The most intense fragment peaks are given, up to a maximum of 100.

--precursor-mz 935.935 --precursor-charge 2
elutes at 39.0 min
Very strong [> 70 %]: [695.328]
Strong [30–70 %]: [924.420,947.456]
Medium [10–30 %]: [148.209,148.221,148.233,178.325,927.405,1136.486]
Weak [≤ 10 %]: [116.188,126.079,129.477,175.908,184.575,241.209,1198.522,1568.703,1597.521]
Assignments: 924.420 y8; 1136.486 y10 +PD; 695.328 y12²⁺ +PR; 947.456 b8; 1568.703 b14
Possible peptides:
  [-17.0265]-QLQEPRPDGSYNEAQR [90%]
Mods: cyclisation to pyroglutamate on the N-terminus; Chemical formula: C78H119N25O29; Monoisotopic mass: 1869.8606 Da; Intensity explained: 60%; Bond coverage: 4 of 15

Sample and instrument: The study's record names Yarrowia lipolytica and Rhodotorula toruloides. Experimental condition: strain: IFO0880; material: cells; method: label-free data-dependent acquisition, Orbitrap Fusion Lumos. Proteins were proteolysed with trypsin. Fragmentation type: HCD.